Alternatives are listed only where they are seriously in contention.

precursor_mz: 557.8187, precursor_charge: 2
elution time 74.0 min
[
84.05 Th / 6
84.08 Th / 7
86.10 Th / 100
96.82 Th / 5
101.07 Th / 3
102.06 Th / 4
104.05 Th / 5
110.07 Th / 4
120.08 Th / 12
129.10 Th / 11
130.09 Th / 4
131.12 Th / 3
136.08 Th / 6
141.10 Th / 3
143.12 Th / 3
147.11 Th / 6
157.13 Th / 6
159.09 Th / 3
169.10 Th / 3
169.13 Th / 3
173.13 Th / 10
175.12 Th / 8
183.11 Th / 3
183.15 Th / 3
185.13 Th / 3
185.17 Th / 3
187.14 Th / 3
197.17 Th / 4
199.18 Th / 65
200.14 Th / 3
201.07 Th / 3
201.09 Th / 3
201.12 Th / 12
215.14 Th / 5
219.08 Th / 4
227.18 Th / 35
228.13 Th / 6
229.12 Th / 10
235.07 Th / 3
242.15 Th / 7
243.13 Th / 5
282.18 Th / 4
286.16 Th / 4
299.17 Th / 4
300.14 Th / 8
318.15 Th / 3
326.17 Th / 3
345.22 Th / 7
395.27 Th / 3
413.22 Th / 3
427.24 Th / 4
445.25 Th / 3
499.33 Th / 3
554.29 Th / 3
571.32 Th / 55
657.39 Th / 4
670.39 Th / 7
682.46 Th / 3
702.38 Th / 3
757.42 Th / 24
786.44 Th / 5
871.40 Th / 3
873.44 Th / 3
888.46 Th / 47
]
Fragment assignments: 86.10 = immonium L/I; 199.18 = a2; 571.32 = y5; 888.46 = y8; 227.18 = b2; 757.42 = y7; 201.12 = EV-CO internal; 229.12 = EV internal; 175.12 = y1; 300.14 = MSV-H2O internal; 345.22 = y3; 670.39 = y6; 84.05 = immonium E-H2O; 104.05 = immonium M; 427.24 = b4-H2O; 286.16 = y5^2; 102.06 = immonium E; 219.08 = MS internal; 554.29 = y5-NH3; 201.07 = MS-H2O internal; 326.17 = VPE internal; 318.15 = MSV internal; 445.25 = b4
First choice: LIMSVPEVAR (99%)
PTMs: none
Chemical formula: C49H87N13O14S
Theoretical neutral mass: 1113.6216 Da
Share of listed intensity explained: 70%
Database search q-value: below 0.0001
Source protein: Cation efflux system protein CusA (cusA, Q8XBY1)
Protein's organism: Escherichia coli
Neutral mass: 1113.623 Da

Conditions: Sample source (organism): Escherichia coli. For digestion, trypsin was used. Recorded with HCD fragmentation (instrument: Q Exactive Plus).